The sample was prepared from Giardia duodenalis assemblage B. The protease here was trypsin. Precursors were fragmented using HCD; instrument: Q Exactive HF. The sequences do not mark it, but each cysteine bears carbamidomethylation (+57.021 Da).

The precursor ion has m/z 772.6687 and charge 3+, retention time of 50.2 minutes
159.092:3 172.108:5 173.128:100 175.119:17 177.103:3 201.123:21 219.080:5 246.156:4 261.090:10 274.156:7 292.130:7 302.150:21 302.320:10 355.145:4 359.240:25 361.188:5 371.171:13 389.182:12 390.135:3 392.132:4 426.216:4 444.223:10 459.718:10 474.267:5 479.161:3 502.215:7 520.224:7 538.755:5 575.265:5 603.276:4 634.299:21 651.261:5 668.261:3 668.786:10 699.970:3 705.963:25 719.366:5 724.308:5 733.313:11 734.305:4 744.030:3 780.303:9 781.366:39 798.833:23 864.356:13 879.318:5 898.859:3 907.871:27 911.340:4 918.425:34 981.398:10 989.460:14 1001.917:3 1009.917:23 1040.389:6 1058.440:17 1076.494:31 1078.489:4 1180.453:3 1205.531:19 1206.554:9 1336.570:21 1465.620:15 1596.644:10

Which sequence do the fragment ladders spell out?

Precursor m/z 772.6687 at 3+ works out to 2314.984 Da neutral mass.

The y series goes from the C-terminus, and its starting value is water plus a proton (19.018):
y1 175.119: +156.101 = R
y2 246.156: +71.037 = A
y3 359.240: +113.084 = L/I
y4 474.267: +115.027 = D
y5 634.299: +160.032 = C(+57.02)
y6 781.366: +147.067 = F
y7 918.425: +137.059 = H
y8 989.460: +71.035 = A
y9 1076.494: +87.034 = S
y10 1205.531: +129.037 = E
y11 1336.570: +131.039 = M
y12 1465.620: +129.050 = E
y13 1596.644: +131.024 = M
Beyond the last y ion, up to the whole peptide (MH+): 719.35 = a gap that this step does not resolve

Result: [719.35]MEMESAHFCDLAR, incomplete where a mass is shown. L = Leu or Ile.

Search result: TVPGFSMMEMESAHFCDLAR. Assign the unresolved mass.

- TVPGFSM: calculated 719.331, observed 719.35
Its calculated mass is 2314.984 Da, and the precursor gives 2314.984.

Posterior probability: 0.99
Interpreted peaks:
y1 175.12
y2 246.16
y3 359.24
y4 474.27
y5 634.30
y6 781.37
y7 918.43
y7^2 459.72
y8 989.46
y9 1076.49
y9^2 538.76
y10 1205.53
y10^2 603.28
y11 1336.57
y11^2 668.79
y12 1465.62
y12^2 733.31
y13 1596.64
y13^2 798.83
y14^2 864.36
y15^2 907.87
y16^2 981.40
y17^2 1009.92
y18^2 1058.44
y18^3 705.96
b2 201.12
y12-H2O^2 724.31
y15-H2O^2 898.86
a2 173.13
int. SM 219.08
int. ME 261.09
int. GFS 292.13
int. PGF 302.15
int. PGFS 389.18
int. EME 390.14
int. MME 392.13
int. SMME 479.16
int. PGFSM 520.22
int. PGFSMM 651.26